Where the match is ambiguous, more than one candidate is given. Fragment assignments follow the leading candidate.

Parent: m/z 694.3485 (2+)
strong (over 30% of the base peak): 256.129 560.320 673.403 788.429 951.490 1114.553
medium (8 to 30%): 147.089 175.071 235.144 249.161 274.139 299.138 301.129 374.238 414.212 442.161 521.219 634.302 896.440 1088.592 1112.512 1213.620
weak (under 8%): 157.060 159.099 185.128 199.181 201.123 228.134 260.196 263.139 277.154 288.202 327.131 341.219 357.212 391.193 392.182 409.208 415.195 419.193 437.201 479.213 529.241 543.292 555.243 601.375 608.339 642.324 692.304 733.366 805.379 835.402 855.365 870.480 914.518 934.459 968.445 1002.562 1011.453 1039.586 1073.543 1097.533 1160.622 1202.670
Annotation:
260.196  y2
374.238  y3
560.320  y4
673.403  y5
788.429  y6
951.490  y7
1114.553  y8
1213.620  y9
175.071  b2
274.139  b3
437.201  b4
357.212  y3-NH3
543.292  y4-NH3
934.459  y7-NH3
1097.533  y8-NH3
642.324  y10-NH3 2+
157.060  b2-H2O
256.129  b3-H2O
419.193  b4-H2O
409.208  a4
228.134  int. NI
235.144  int. VY-CO
263.139  int. VY
299.138  int. YY-CO
301.129  int. WN
327.131  int. YY
392.182  int. YDI
414.212  int. IWN
415.195  int. DIW
442.161  int. YYD
529.241  int. DIWN
555.243  int. YYDI
Candidate: SSVYYDIWNIK
Certainty: confident
Elemental formula: C66H94N14O19 | Calculated mass: 1386.6820 Da | Mass error: +0.3 ppm | Matched intensity: 72% | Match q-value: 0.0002 | Residues the ladder does not order: I10-K11

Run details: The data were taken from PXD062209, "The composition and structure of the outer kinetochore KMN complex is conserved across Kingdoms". Organism: Arabidopsis thaliana. Experimental condition: material: cell suspension culture; extract: GSrhino affinity purification, on-bead digest. Cleavage enzyme: trypsin. Measured on Q Exactive.